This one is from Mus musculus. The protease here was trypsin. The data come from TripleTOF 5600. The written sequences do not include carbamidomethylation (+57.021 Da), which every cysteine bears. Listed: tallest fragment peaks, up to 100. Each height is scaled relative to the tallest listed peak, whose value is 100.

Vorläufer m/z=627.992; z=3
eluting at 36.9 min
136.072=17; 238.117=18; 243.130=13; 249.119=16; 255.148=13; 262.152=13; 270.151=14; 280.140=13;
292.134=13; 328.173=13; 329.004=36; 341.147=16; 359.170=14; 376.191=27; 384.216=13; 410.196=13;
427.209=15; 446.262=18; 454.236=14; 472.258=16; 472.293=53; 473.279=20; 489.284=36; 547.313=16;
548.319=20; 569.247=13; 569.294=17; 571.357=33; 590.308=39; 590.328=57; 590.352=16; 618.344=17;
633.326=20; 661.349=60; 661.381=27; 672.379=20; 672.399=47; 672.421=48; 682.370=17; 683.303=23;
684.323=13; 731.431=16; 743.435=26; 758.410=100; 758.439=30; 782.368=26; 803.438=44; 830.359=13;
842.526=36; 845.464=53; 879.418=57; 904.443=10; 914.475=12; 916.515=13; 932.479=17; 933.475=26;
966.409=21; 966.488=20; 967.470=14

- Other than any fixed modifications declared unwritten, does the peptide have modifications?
  Negative.

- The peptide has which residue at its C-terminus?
  Lysine, symbol K.

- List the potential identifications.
  1. YQVIEGIISPVNDSYGK	confident

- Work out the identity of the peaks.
  292.134	b2
454.236	y4
569.247	y5
633.326	b5
683.303	y6
782.368	y7
803.438	b7
879.418	y8
916.515	b8

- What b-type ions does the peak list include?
  b2, b5, b7 and b8.

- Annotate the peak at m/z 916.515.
  The m/z 916.515 peak is b8, meaning the first 8 residues (YQVIEGII), charge 1+.